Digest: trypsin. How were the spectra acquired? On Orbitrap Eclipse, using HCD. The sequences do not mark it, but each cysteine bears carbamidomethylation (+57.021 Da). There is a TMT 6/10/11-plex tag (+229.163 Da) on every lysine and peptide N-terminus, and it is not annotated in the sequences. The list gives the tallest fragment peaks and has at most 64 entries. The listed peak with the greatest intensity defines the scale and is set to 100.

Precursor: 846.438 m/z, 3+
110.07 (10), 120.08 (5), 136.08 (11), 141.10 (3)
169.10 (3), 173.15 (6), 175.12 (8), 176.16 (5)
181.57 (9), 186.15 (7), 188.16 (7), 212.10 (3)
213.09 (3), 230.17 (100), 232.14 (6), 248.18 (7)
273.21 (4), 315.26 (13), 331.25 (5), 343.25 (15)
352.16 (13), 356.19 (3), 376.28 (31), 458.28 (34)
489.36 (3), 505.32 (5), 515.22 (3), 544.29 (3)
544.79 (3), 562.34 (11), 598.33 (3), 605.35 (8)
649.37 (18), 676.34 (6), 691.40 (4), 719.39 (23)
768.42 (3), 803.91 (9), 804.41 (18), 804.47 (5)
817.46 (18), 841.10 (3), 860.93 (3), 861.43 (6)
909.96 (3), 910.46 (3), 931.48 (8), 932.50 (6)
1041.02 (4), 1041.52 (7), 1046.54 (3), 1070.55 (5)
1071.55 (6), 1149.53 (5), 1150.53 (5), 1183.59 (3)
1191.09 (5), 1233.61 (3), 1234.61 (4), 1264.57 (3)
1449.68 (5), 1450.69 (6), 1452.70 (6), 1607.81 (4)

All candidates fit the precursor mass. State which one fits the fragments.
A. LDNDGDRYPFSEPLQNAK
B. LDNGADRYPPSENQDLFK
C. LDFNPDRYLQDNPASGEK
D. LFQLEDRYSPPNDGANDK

C = LDFNPDRYLQDNPASGEK. b and y ion matches: 3 for A, 3 for B, 16 for C and 4 for D.

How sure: 0.99
Interpreted peaks:
120.08 → imm F
136.08 → imm Y
141.10 → internal PA-CO
169.10 → internal PA
212.10 → internal NP
213.09 → internal PD
230.17 → tag ion
315.26 → a1
343.25 → b1
376.28 → y1
458.28 → b2
505.32 → y2
544.29 → b7 2+
544.79 → b7 2+ iso1
562.34 → y3
605.35 → b3
649.37 → y4
691.40 → a4
719.39 → b4
803.91 → b11 2+
804.41 → b11 2+ iso1
817.46 → y6
860.93 → b12 2+
861.43 → y13 2+
909.96 → y14 2+
910.46 → y14 2+ iso1
931.48 → b6
1046.54 → y8
1070.55 → b7-NH3
1071.55 → b7-NH3 iso1
1233.61 → b8-NH3
1234.61 → b8-NH3 iso1